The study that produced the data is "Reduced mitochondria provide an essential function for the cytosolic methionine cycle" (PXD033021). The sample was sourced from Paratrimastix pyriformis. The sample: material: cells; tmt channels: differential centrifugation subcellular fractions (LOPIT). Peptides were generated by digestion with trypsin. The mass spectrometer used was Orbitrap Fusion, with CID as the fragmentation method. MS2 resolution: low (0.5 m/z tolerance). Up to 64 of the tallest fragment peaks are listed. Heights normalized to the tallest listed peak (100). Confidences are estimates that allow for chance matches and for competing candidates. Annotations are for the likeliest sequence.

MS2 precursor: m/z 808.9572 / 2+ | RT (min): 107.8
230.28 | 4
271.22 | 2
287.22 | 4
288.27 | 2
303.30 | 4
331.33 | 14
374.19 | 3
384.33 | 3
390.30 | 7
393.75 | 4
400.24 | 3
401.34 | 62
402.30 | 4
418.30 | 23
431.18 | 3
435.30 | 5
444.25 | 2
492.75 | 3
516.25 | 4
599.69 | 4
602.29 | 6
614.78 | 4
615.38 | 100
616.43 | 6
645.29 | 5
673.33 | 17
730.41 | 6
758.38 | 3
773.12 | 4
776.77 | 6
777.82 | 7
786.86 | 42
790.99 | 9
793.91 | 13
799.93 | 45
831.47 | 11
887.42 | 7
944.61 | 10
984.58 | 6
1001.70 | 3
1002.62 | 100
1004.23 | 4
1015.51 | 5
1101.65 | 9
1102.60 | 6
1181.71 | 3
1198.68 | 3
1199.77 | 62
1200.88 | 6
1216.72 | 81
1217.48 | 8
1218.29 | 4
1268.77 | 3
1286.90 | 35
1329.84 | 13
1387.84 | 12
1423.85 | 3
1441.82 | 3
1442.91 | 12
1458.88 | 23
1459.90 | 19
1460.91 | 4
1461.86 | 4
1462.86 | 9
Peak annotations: 271.22 (y2-NH3), 288.27 (y2), 303.30 (a1), 331.33 (b1), 384.33 (y3-NH3), 390.30 (a2), 400.24 (b2-H2O), 401.34 (y3), 402.30 (y3 isotope), 418.30 (b2), 516.25 (y4), 602.29 (b4), 615.38 (y5), 616.43 (y5 isotope), 673.33 (b5), 730.41 (y6), 799.93 (precursor-H2O++), 831.47 (y7), 944.61 (y8), 984.58 (b8-H2O), 1002.62 (b8), 1015.51 (y9), 1101.65 (b9), 1181.71 (y11-H2O), 1198.68 (b10-H2O), 1199.77 (y11), 1200.88 (y11 isotope), 1216.72 (b10), 1268.77 (y12-H2O), 1286.90 (y12), 1329.84 (b11), 1442.91 (b12)
Putative peptide: [TMT6plex]-TSPSALTDVDIIR
Probability correct: 0.99
Next best: none in contention
Modified residues: a TMT 6/10/11-plex tag on the N-terminus
Formula: C67[13C]4H122N17[15N]O24
Calculated mass: 1615.8984 Da
Error: +0.9 ppm
Observed mass: 1615.900 Da
Stretches of unproven order: P3-S4